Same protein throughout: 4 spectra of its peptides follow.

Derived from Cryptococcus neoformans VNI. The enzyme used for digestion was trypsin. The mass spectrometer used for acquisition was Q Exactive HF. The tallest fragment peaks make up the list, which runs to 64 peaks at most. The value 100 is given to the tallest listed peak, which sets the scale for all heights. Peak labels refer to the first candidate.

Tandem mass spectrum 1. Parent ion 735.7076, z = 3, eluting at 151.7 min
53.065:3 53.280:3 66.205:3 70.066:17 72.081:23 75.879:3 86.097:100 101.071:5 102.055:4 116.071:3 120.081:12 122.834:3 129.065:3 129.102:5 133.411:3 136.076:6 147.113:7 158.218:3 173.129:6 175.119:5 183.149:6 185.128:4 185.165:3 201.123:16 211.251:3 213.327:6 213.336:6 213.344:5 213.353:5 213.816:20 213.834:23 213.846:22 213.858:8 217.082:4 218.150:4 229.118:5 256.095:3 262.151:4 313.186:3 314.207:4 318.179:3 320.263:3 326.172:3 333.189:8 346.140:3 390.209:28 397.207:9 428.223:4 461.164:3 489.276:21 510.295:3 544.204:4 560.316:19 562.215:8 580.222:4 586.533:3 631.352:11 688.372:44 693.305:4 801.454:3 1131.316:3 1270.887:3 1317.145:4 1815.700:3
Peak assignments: imm L/I at 86.097, y8 at 688.372, y4 at 390.209, imm V at 72.081, y5 at 489.276, y6 at 560.316, imm P at 70.066, int. SL at 201.123, imm F at 120.081, y7 at 631.352, int. DPLA at 397.207, b5-H2O at 562.215, y3 at 333.189, int. SL-CO at 173.129, int. GA-CO at 101.071, y1 at 175.119, int. LD at 229.118, b6 at 693.305, b5 at 580.222, y2 at 262.151, a1 at 102.055, int. LA at 185.128, b2 at 217.082, b4-H2O at 461.164, y9 at 801.454, int. LDP at 326.172, int. GA at 129.065, b3-H2O at 346.140, int. LGAA at 313.186
Match: ESFDTILDPLADSLGAAVGASR
Confidence: very strong

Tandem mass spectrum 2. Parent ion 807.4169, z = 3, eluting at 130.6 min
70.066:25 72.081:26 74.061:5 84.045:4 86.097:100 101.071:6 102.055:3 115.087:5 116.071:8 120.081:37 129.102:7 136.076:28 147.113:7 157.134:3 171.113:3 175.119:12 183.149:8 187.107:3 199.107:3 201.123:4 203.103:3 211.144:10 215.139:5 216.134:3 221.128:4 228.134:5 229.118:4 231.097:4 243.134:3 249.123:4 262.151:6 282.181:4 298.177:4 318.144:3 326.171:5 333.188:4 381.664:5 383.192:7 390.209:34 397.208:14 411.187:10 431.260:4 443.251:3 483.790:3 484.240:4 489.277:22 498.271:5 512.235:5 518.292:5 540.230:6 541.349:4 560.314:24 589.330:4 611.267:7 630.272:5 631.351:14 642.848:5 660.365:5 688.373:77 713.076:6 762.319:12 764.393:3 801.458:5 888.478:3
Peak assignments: imm L/I at 86.097, y8 at 688.373, imm F at 120.081, y4 at 390.209, imm V at 72.081, imm P at 70.066, y6 at 560.314, y5 at 489.277, y7 at 631.351, int. DPLA at 397.208, y1 at 175.119, int. PL at 211.144, int. PL-CO at 183.149, y2 at 262.151, y14++ at 642.848, int. LDP at 326.171, int. TI at 215.139, y9 at 801.458, imm T at 74.061, int. AVG at 228.134, int. PLA at 282.181, int. LD at 229.118, int. SL at 201.123, y3 at 333.188, imm E-H2O at 84.045, int. PLADS at 484.240, int. DTIL at 443.251, b2 at 216.134, b2-NH3 at 199.107, imm E at 102.055, int. LG at 171.113
Match: SKESFDTILDPLADSLGAAVGASR
Confidence: very strong

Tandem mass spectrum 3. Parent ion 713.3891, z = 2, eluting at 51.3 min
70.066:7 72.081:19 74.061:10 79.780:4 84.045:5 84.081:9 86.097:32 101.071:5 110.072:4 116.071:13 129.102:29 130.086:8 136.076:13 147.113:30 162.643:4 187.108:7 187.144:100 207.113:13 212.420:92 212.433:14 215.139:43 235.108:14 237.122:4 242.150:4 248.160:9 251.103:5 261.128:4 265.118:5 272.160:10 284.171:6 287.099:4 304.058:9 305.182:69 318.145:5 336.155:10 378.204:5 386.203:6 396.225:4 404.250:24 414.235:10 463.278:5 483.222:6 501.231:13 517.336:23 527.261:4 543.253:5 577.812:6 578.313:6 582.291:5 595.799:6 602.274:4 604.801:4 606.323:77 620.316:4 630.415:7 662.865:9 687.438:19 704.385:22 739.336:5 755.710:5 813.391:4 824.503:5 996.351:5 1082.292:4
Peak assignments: a2 at 187.144, y12++ at 606.323, y3 at 305.182, b2 at 215.139, imm L/I at 86.097, y1 at 147.113, y1-H2O at 129.102, y4 at 404.250, y5 at 517.336, parent-H2O++ at 704.385, y7 at 687.438, imm V at 72.081, b5 at 501.231, b3 at 272.160, a1 at 74.061, y13++ at 662.865, imm K-NH3 at 84.081, y2 at 248.160, y1-NH3 at 130.086, y6 at 630.415, b4 at 386.203, b5-H2O at 483.222, y11++ M+1 at 578.313, y11++ at 577.812, y9++ at 463.278, b7 at 739.336, y8 at 824.503, b6 at 602.274, int. GND at 287.099, imm H at 110.072
Match: TLGNDTHGLLVGTK
Confidence: very strong

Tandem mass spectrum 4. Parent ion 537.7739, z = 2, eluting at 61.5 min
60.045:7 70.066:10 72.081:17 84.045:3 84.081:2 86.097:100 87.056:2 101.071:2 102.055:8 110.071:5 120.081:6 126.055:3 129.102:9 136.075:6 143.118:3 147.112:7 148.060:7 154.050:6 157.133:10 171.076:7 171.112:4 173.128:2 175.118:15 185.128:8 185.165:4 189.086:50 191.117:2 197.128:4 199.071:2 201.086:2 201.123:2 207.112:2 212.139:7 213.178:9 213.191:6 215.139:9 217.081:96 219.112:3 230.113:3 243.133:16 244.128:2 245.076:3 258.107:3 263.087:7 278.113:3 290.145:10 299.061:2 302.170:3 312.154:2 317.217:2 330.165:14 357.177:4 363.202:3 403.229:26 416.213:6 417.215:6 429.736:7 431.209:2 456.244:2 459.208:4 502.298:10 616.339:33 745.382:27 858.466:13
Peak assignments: imm L/I at 86.097, b2 at 217.081, a2 at 189.086, y5 at 616.339, y6 at 745.382, y3 at 403.229, imm V at 72.081, int. EI at 243.133, y1 at 175.118, b3 at 330.165, y7 at 858.466, y2 at 290.145, y4 at 502.298, int. EI-CO at 215.139, imm E at 102.055, a1 at 60.045, y7++ at 429.736, int. IEN at 357.177, b4 at 459.208, imm E-H2O at 84.045, a3 at 302.170, imm N at 87.056, b2-H2O at 199.071, int. IENV at 456.244, b3-H2O at 312.154
Match: SEIENVLDR
Confidence: very strong

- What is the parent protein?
  Probable electron transfer flavoprotein subunit alpha (CNAG_06806, J9VKA2).

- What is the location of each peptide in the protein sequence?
  TLGNDTHGLLVGTK (51-64), SEIENVLDR (65-73), SKESFDTILDPLADSLGAAVGASR (237-260), ESFDTILDPLADSLGAAVGASR (239-260).

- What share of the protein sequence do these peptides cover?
  14% (47 of 346 residues).